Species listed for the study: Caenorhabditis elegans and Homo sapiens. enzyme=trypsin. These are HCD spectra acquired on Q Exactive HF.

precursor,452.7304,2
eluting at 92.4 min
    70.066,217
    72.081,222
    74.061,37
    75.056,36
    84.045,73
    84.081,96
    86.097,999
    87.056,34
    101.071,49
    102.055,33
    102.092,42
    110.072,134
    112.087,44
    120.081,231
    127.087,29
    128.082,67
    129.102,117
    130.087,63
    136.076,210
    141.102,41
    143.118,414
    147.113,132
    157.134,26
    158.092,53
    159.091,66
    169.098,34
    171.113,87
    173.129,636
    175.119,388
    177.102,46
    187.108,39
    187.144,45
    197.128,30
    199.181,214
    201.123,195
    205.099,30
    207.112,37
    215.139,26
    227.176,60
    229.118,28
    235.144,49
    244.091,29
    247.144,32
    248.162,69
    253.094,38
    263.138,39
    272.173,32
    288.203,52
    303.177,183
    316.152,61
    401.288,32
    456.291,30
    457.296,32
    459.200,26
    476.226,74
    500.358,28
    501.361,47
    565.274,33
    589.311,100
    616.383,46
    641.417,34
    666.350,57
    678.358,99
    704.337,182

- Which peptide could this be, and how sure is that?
  * SLDIWDR (very likely, 90%)

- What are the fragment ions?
  175.12 → y1
476.23 → y3
589.31 → y4
704.34 → y5
201.12 → b2
316.15 → b3
158.09 → y1-17
459.20 → y3-17
173.13 → a2
229.12 → int. LD
86.10 → Imm-L/I
112.09 → Imm-R-17
159.09 → Imm-W

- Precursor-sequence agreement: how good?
  Error +1.3 ppm vs. calculated m/z 452.7298.

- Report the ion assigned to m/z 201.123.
  The peak at m/z 201.123 belongs to b2, i.e. the first 2 residues (SL), charge 1+.

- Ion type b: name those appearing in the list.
  b2 and b3.

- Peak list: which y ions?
  y1, y3, y4 and y5.